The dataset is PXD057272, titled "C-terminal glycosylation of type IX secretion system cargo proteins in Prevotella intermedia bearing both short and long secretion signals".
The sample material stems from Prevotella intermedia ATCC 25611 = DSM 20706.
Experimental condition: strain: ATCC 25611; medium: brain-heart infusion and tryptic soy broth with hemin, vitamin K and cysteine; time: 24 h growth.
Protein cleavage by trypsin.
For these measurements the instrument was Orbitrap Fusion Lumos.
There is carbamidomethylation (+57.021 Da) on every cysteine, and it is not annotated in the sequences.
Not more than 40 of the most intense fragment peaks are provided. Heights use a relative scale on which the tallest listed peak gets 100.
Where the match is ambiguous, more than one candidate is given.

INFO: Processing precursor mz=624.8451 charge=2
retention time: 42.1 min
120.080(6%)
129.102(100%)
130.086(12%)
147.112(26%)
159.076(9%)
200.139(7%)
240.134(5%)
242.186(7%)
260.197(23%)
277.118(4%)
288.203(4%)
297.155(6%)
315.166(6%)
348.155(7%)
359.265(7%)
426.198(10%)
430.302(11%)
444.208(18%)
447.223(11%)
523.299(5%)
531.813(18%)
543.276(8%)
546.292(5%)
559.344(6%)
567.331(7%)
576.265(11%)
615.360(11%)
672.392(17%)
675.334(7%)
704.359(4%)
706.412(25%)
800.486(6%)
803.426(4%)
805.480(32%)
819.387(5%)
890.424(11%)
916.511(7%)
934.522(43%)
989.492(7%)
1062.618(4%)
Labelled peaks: Imm-F at 120.080, y1-H2O at 129.102, y1-NH3 at 130.086, y1 at 147.112, a2 at 159.076, AK internal at 200.139, y2-H2O at 242.186, y2 at 260.197, FE internal at 277.118, b3-H2O at 297.155, b3 at 315.166, FEA internal at 348.155, y3 at 359.265, b4-H2O at 426.198, y4 at 430.302, b4 at 444.208, VFEA internal at 447.223, y9-NH3++ at 523.299, y9++ at 531.813, b5 at 543.276, y5 at 559.344, y10++ at 567.331, y6 at 706.412, y7 at 805.480, b7 at 819.387, b8 at 890.424, y8-H2O at 916.511, y8 at 934.522, b9 at 989.492, y9 at 1062.618
Proposed peptide: DAKEVFEAVLK - very high, 99%
Chemical formula: C57H93N13O18 | Bond coverage: 10 of 10 | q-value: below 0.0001 | Observed mass: 1247.676 Da | Order not fixed by the main ion series: none